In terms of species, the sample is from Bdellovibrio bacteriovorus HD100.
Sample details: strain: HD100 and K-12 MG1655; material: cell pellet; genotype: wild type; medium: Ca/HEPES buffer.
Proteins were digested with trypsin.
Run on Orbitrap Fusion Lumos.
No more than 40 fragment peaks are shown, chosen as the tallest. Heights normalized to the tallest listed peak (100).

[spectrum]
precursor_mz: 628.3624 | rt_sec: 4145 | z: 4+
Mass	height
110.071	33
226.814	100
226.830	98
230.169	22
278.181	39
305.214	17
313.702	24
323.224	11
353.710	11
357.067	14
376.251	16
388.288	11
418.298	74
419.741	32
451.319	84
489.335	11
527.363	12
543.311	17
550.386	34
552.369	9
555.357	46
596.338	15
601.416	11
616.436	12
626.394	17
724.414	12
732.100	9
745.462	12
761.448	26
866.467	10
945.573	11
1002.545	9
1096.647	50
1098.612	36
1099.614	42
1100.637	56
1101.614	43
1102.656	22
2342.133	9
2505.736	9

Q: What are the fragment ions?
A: 451.319 = y1 | 418.298 = b1 | 555.357 = b2 | 278.181 = b2++ | 550.386 = y2 | 110.071 = immonium H | 419.741 = b5++ | 313.702 = b3++ | 305.214 = intact tag | 543.311 = b9+++ | 626.394 = b3 | 527.363 = a2 | 866.467 = y4-NH3 | 1002.545 = PDLEK[TMTpro]D internal

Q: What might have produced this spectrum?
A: [TMTpro]-IHAPDLEK[TMTpro]DWM[Oxidation]VK[TMTpro] [99%]